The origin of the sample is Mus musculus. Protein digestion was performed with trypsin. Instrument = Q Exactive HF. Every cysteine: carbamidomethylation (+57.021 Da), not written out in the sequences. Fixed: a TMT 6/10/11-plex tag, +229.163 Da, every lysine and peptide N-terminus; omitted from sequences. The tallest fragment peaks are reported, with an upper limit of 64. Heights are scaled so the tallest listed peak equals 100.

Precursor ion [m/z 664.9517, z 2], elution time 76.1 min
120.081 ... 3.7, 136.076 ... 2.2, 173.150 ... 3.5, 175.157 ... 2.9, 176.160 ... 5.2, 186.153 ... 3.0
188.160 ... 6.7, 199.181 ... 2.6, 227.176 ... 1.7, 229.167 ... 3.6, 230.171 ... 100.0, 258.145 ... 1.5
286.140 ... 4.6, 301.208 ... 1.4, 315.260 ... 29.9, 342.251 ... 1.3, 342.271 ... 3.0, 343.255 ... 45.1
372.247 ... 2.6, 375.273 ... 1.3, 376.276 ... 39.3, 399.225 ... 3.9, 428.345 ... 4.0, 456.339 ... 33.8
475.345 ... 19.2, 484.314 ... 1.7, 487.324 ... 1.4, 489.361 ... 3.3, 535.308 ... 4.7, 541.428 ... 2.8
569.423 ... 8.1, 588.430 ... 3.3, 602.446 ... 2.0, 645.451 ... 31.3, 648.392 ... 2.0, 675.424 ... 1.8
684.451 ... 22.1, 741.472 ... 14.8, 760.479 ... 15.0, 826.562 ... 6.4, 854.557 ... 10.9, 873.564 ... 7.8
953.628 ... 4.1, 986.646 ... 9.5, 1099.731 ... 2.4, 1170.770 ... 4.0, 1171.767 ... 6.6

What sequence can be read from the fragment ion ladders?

The precursor is at m/z 664.9517, its charge is 2+, and its neutral mass is 1327.889 Da.

y ions: C-terminus first, starting mass water plus a proton (19.018):
y1 376.276: +357.258 = K(+229.16)
y2 475.345: +99.069 = V
y3 588.430: +113.085 = L/I
y4 645.451: +57.021 = G
y5 760.479: +115.028 = D
y6 873.564: +113.085 = L/I
y7 986.646: +113.082 = L/I
Intact peptide (MH+) less the final y ion: 342.25 = L/I with the terminal +229.16

b series (read from the N-terminus; start 1.007, a proton):
b1 343.255: +342.248 = L/I with the terminal +229.16
b2 456.339: +113.084 = L/I
b3 569.423: +113.084 = L/I
b4 684.451: +115.028 = D
b5 741.472: +57.021 = G
b6 854.557: +113.085 = L/I
b7 953.628: +99.071 = V
End of the b ladder to MH+ - H2O: 357.26 = K(+229.16)

Result: ILIDGIVK, 1327.884 Da (calculated). These steps cannot tell L from I.

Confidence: 99%
Annotation: 376.276: y1, 475.345: y2, 588.430: y3, 645.451: y4, 760.479: y5, 873.564: y6, 986.646: y7, 343.255: b1, 456.339: b2, 569.423: b3, 684.451: b4, 741.472: b5, 854.557: b6, 953.628: b7, 315.260: a1, 428.345: a2, 541.428: a3, 826.562: a6, 199.181: int(LI-CO), 227.176: int(LI), 286.140: int(IDG), 399.225: int(LIDG), 230.171: tag ion